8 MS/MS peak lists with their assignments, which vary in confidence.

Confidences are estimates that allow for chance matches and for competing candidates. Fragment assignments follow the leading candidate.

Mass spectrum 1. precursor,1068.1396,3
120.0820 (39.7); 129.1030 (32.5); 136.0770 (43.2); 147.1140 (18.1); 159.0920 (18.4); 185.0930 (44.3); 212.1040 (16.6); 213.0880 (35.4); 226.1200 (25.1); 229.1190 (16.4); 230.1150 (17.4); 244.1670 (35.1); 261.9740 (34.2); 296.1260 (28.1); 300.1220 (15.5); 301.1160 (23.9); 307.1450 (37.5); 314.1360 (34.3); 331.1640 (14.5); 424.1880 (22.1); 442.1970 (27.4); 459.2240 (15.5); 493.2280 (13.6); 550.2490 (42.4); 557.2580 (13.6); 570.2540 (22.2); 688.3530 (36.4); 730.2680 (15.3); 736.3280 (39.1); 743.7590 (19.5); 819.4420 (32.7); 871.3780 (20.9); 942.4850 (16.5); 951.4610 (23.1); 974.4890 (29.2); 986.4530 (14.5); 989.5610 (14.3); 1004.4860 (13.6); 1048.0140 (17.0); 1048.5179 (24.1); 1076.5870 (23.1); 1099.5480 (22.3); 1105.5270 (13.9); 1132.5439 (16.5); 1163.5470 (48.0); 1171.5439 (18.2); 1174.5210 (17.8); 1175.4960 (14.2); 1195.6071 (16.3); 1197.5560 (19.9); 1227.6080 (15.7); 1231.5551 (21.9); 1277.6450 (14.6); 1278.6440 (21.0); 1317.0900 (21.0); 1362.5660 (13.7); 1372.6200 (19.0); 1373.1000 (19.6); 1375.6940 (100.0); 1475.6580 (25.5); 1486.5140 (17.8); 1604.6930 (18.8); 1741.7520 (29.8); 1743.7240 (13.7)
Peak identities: 147.1140 is y1+, 307.1450 is y2+, 493.2280 is y3+, 550.2490 is y4+, 736.3280 is y5+, 1362.5660 is y11+, 1475.6580 is y12+, 1604.6930 is y13+, 1741.7520 is y14+, 871.3780 is y14++, 1317.0900 is y22++, 213.0880 is b2+, 314.1360 is b3+, 442.1970 is b4+, 570.2540 is b5+, 1231.5551 is b11+, 129.1030 is y1-H2O+, 1372.6200 is y23-NH3++, 296.1260 is b3-H2O+, 424.1880 is b4-H2O+, 185.0930 is a2+, 459.2240 is internal TQQT, 120.0820 is imm. F, 159.0920 is imm. W
Top candidate: DPTQQTAIDNFMVHELD[Dehydrated]GTQNEWGWC[Carbamidomethyl]K, 50%; DPTQQTAIDNFMVHELDGT[Dehydrated]QNEWGWC[Carbamidomethyl]K, 35%
Positional isomers that this scan does not fully resolve.

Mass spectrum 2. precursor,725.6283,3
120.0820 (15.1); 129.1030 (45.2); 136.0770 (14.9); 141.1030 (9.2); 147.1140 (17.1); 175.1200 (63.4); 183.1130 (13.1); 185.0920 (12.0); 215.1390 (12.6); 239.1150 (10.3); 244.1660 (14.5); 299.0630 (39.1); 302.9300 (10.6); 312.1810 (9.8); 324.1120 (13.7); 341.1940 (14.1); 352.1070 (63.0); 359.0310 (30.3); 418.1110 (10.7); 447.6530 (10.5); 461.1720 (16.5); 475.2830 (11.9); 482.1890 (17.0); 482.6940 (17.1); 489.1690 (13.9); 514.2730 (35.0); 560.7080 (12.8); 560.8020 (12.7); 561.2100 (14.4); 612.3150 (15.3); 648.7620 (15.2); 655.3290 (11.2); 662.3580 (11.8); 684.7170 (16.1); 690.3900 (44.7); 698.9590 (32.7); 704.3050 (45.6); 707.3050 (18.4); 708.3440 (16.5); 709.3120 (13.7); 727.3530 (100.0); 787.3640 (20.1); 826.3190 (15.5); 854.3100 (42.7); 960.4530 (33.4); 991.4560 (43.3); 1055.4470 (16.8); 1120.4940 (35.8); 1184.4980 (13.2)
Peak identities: 175.1200 is y1+, 312.1810 is y2+, 1055.4470 is y8+, 1184.4980 is y9+, 352.1070 is b3+, 489.1690 is b4+, 854.3100 is b7+, 560.7080 is b9++, 787.3640 is y6-CH4SO+, 991.4560 is y8-CH4SO+, 1120.4940 is y9-CH4SO+, 324.1120 is a3+, 461.1720 is a4+, 826.3190 is a7+, 120.0820 is imm. F, 561.2100 is b9++ iso1
Top candidate: C[Pyro-carbamidomethyl]AHHNNHHEGFM[Oxidation]NFMHR, 30%; C[Pyro-carbamidomethyl]AHHNNHHEGFMNFM[Oxidation]HR, 10%
Positional isomers that this scan does not fully resolve.

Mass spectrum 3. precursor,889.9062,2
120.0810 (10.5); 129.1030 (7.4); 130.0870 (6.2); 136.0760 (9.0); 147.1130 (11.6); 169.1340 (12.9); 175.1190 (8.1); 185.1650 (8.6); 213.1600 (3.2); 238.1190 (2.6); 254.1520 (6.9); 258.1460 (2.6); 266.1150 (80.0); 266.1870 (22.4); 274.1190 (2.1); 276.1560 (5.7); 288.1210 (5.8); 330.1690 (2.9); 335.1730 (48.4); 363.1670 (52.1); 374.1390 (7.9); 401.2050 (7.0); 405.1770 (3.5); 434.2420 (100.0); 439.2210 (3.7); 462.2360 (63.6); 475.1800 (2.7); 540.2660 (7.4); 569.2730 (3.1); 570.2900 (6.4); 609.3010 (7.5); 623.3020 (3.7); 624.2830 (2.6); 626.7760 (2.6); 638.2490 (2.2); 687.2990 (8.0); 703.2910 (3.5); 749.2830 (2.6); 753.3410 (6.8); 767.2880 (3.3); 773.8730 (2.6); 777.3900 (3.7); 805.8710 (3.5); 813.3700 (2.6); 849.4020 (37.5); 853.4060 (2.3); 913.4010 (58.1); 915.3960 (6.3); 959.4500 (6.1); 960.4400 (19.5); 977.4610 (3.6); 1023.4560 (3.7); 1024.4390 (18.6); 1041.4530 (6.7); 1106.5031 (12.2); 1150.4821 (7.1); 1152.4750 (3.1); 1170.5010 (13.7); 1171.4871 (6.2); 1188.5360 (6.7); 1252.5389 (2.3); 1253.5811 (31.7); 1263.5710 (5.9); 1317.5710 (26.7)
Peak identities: 147.1130 is y1+, 276.1560 is y2+, 439.2210 is y3+, 540.2660 is y4+, 687.2990 is y5+, 913.4010 is y7+, 1041.4530 is y8+, 1170.5010 is y9+, 1317.5710 is y10+, 805.8710 is y13++, 266.1150 is b3+, 363.1670 is b4+, 462.2360 is b5+, 609.3010 is b6+, 129.1030 is y1-H2O+, 130.0870 is y1-NH3+, 258.1460 is y2-H2O+, 623.3020 is y5-CH4SO+, 849.4020 is y7-CH4SO+, 977.4610 is y8-CH4SO+, 1023.4560 is y8-H2O+, 1024.4390 is y8-NH3+, 1106.5031 is y9-CH4SO+, 1152.4750 is y9-H2O+, 773.8730 is y13-CH4SO++, 238.1190 is a3+, 335.1730 is a4+, 434.2420 is a5+, 374.1390 is internal PEM[Oxidation], 405.1770 is internal FEQ, 570.2900 is internal PPVFE, 638.2490 is internal PEM[Oxidation]TY, 767.2880 is internal PEM[Oxidation]TYE, 120.0810 is imm. F, 136.0760 is imm. Y
Top candidate: [Glu->pyro-Glu]-EGPPVFEQPEM[Oxidation]TYEK, 75%

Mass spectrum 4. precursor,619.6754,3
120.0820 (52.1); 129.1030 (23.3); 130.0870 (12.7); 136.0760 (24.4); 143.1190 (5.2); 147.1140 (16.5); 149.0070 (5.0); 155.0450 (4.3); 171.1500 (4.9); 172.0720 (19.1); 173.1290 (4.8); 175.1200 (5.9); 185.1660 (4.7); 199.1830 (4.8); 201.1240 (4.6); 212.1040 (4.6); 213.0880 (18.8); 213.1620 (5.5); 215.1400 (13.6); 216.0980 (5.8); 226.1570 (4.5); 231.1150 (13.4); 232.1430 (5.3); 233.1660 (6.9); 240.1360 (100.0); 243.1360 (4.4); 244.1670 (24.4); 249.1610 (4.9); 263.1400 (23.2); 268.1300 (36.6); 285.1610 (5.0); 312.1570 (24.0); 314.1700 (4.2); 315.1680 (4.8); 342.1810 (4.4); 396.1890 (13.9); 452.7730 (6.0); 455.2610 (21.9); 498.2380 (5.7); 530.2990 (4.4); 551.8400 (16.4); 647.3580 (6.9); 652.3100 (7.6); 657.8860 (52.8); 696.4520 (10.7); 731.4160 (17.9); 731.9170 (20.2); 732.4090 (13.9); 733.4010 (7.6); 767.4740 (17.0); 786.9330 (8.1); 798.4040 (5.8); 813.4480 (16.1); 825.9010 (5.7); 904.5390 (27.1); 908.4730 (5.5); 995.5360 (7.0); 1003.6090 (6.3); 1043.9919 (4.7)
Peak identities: 147.1140 is y1+, 244.1670 is y2+, 455.2610 is y4+, 696.4520 is y6+, 767.4740 is y7+, 904.5390 is y8+, 452.7730 is y8++, 1003.6090 is y9+, 551.8400 is y10++, 657.8860 is y12++, 731.4160 is y13++, 155.0450 is b2+, 268.1300 is b3+, 396.1890 is b4+, 129.1030 is y1-H2O+, 130.0870 is y1-NH3+, 226.1570 is y2-H2O+, 786.9330 is y14-NH3++, 240.1360 is a3+, 212.1040 is internal PN, 213.0880 is internal PD, 312.1570 is internal PDV, 314.1700 is internal DVV, 120.0820 is imm. F, 731.9170 is y13++ iso1
Top candidate: D[Dehydrated]GIQFPDVVHALKPNPK, 85%
Mods: dehydration on D1; Explained intensity: 67%

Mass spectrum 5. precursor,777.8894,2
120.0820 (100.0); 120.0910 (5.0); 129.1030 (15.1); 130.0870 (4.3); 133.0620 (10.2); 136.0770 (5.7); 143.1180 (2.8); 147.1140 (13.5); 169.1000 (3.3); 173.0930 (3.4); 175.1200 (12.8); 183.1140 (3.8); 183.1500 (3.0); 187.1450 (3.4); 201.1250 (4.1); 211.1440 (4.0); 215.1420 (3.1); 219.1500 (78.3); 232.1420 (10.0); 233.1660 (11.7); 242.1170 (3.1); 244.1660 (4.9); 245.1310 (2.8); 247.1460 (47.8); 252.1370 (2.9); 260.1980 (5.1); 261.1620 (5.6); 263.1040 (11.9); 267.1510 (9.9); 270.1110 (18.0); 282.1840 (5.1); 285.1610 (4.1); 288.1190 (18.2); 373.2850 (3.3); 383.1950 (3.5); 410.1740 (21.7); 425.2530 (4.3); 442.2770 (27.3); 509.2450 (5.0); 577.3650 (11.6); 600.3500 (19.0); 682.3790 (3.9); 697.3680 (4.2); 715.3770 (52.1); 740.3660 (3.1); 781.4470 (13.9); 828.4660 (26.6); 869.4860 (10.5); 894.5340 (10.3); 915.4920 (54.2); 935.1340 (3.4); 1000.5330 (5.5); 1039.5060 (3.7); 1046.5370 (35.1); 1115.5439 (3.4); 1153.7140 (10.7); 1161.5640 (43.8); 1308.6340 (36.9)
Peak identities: 175.1200 is y1+, 232.1420 is y2+, 442.2770 is y4+, 600.3500 is y6+, 715.3770 is y7+, 828.4660 is y8+, 915.4920 is y9+, 1046.5370 is y10+, 1161.5640 is y11+, 1308.6340 is y12+, 247.1460 is b2+, 509.2450 is b4+, 425.2530 is y4-NH3+, 697.3680 is y7-H2O+, 219.1500 is a2+, 183.1140 is internal SL-H2O, 183.1500 is internal PI-CO, 201.1250 is internal SL, 211.1440 is internal PI, 263.1040 is internal FD, 410.1740 is internal FFD, 120.0820 is imm. F
Top candidate: VFFDMSLS[Formyl]GTPIGR, 90%
Mods: formylation on S8; Explained intensity: 71%

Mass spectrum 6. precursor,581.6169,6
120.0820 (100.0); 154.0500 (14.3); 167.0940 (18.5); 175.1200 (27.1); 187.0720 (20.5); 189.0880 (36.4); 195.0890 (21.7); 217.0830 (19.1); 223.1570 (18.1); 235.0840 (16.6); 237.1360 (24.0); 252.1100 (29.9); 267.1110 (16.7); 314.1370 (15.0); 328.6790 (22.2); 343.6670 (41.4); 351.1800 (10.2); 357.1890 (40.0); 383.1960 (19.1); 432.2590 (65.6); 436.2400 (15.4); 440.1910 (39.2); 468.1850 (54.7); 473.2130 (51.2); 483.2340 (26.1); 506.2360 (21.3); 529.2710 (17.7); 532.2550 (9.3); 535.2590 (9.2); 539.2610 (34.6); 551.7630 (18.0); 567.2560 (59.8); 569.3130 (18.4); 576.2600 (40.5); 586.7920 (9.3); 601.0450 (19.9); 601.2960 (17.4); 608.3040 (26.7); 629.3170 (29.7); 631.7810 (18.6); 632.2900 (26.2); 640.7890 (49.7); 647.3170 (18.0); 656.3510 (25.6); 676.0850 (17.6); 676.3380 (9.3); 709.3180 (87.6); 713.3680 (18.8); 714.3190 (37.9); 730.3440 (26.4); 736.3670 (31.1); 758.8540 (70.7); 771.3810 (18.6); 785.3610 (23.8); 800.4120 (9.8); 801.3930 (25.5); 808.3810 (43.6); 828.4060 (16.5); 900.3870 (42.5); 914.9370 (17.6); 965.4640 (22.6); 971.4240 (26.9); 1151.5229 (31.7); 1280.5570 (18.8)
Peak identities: 175.1200 is y1+, 432.2590 is y4+, 569.3130 is y5+, 656.3510 is y6+, 328.6790 is y6++, 771.3810 is y7+, 965.4640 is y8+, 483.2340 is y8++, 1151.5229 is y10+, 576.2600 is y10++, 1280.5570 is y11+, 640.7890 is y11++, 709.3180 is y12++, 473.2130 is y12+++, 758.8540 is y13++, 506.2360 is y13+++, 808.3810 is y14++, 539.2610 is y14+++, 914.9370 is y16++, 736.3670 is y19+++, 217.0830 is b2+, 468.1850 is b4+, 567.2560 is b5+, 714.3190 is b6+, 785.3610 is b7+, 900.3870 is b8+, 971.4240 is b9+, 631.7810 is y11-H2O++, 189.0880 is a2+, 440.1910 is a4+, 167.0940 is internal GH-CO, 187.0720 is internal AD, 195.0890 is internal GH, 237.1360 is internal HV, 252.1100 is internal NH, 267.1110 is internal HE, 351.1800 is internal NHV, 120.0820 is imm. F
Top candidate: SENHVFADAIGHHIQNVVVHEGEH[Carbamidomethyl]DSHGSIR, 65%

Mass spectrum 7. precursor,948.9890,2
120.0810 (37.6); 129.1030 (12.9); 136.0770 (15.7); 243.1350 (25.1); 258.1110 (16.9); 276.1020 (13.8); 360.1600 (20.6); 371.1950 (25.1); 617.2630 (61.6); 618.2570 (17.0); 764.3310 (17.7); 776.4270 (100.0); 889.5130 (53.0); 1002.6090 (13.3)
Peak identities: 776.4270 is y8+, 889.5130 is y9+, 1002.6090 is y10+, 360.1600 is b3+, 617.2630 is b5+, 764.3310 is b6+, 129.1030 is y1-H2O+, 258.1110 is internal QE, 276.1020 is internal M[Oxidation]Q, 120.0810 is imm. F
Top candidate: [Formyl]-LAM[Oxidation]QEFMILPVGAASFK, 40%

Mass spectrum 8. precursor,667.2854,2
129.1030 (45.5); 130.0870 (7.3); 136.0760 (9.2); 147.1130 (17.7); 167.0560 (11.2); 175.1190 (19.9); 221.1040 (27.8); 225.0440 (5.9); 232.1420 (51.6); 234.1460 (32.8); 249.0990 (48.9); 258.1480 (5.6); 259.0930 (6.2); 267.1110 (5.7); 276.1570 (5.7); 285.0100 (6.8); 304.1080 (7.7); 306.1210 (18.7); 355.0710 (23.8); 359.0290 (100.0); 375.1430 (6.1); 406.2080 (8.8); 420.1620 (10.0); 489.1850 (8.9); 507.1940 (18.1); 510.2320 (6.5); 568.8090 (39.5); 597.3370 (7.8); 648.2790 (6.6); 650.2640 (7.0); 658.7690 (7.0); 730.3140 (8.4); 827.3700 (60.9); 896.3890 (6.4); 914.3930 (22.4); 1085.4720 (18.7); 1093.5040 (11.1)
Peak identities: 175.1190 is y1+, 232.1420 is y2+, 510.2320 is y4+, 730.3140 is y6+, 827.3700 is y7+, 914.3930 is y8+, 1085.4720 is y10+, 249.0990 is b2+, 306.1210 is b3+, 420.1620 is b4+, 507.1940 is b5+, 896.3890 is y8-H2O+, 489.1850 is b5-H2O+, 221.1040 is a2+, 658.7690 is precursor-NH3++, 136.0760 is imm. Y
Top candidate: [Glu->pyro-Glu]-EHGNSPGYYDGR, 75%

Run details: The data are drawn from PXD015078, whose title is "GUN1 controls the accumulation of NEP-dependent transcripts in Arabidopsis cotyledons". The sample under study is from Arabidopsis thaliana. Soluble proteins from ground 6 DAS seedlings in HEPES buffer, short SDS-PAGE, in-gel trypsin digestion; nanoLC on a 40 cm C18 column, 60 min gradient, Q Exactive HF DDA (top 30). Cleaved with trypsin.